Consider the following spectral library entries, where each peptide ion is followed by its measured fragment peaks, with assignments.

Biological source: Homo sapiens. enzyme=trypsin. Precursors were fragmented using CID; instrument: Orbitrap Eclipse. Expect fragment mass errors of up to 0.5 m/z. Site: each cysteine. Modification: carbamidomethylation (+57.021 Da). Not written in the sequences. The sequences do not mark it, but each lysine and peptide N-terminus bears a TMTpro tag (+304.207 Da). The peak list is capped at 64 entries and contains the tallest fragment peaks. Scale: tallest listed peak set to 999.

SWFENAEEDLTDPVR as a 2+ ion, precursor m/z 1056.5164
[371.2,500] y3
[451.4,125]
[689.4,236]
[700.4,433] y6
[701.4,179] y6 isotope
[815.4,133] y7
[820.5,126]
[854.4,268] b4
[858.5,134]
[859.5,134]
[862.6,133]
[928.5,307]
[942.5,161]
[944.4,152] y8
[965.8,125]
[966.6,187]
[968.4,170] b5
[969.5,130] b5 isotope
[1000.5,150]
[1006.5,153]
[1025.5,129]
[1033.7,153]
[1034.8,134]
[1035.9,158]
[1038.8,232]
[1039.5,534] b6
[1068.5,203]
[1069.5,160]
[1083.6,203]
[1084.6,186]
[1144.4,122] y10
[1168.5,135] b7
[1169.5,181]
[1187.7,141]
[1215.5,462]
[1254.7,230]
[1255.7,124]
[1258.5,179] y11
[1259.5,199]
[1269.6,161] a8
[1297.6,138] b8
[1303.7,178]
[1332.3,193]
[1359.9,152]
[1412.6,353] b9
[1413.6,437]
[1414.7,152]
[1423.6,216]
[1424.6,228]
[1459.7,159]
[1460.7,234]
[1720.7,140] y14
[1721.7,142] y14 isotope
[1724.8,129] b12-NH3
[1741.8,585] b12
[1742.7,999]
[1743.8,231]
[1952.8,188]
[1953.8,134]
[1954.8,124]
[1955.8,246]
[1956.8,265]
[1957.8,278]
[1958.9,216]
Est. probability: 99%